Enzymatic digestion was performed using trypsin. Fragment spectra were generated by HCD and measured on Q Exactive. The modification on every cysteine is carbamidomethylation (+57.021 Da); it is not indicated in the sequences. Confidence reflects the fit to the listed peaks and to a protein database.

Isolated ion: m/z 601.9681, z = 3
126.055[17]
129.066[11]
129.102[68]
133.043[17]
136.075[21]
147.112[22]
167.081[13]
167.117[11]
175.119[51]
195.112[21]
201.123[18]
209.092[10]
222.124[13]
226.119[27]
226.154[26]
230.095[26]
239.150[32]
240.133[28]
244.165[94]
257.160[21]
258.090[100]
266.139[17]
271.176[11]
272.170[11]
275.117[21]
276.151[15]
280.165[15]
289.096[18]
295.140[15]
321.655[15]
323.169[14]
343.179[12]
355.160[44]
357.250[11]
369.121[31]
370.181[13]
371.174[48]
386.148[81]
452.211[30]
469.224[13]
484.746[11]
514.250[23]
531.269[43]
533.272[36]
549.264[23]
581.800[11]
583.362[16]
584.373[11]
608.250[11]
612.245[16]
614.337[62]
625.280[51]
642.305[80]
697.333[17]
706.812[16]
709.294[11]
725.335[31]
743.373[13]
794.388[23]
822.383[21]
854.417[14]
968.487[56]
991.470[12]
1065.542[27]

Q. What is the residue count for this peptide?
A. The peptide has 15 residues.

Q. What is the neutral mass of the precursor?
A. The m/z less the proton mass (1.00728), all multiplied by 3, is 1802.882 Da.

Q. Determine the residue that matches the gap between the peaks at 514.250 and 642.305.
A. Gap: 128.055 | Match: glutamine (Q) | Residue mass: 128.059

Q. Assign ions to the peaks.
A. y1-H2O at 129.102; imm C(cam) at 133.043; y1 at 147.112; y2-H2O at 226.154; b2-H2O at 239.150; b2-NH3 at 240.133; y2 at 244.165; b2 at 257.160; b5^2 at 321.655; QPP internal at 323.169; PQE internal at 355.160; y3 at 357.250; b6^2 at 370.181; PCI internal at 371.174; QPC internal at 386.148; PPQE internal at 452.211; y8^2 at 484.746; b4 at 514.250; b9^2 at 531.269; y9^2 at 533.272; PPPQE internal at 549.264; y10^2 at 581.800; PQEPC internal at 612.245; y5 at 614.337; b5-NH3 at 625.280; b5 at 642.305; PPQEPC internal at 709.294; y6 at 743.373; y7-NH3 at 854.417; y8 at 968.487; y9 at 1065.542

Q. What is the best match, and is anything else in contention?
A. KQPCQPPPQEPCIPK
Probability correct: 99%
Other contenders: none close

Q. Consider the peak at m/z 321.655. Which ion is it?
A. The ion b5^2 gives the peak at m/z 321.655; it corresponds to the first 5 residues (KQPCQ), charge 2+.

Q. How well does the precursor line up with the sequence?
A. That is an error of +0.9 ppm, since the calculated m/z is 601.9675.

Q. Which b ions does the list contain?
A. b2, b4, b5, b6 and b9.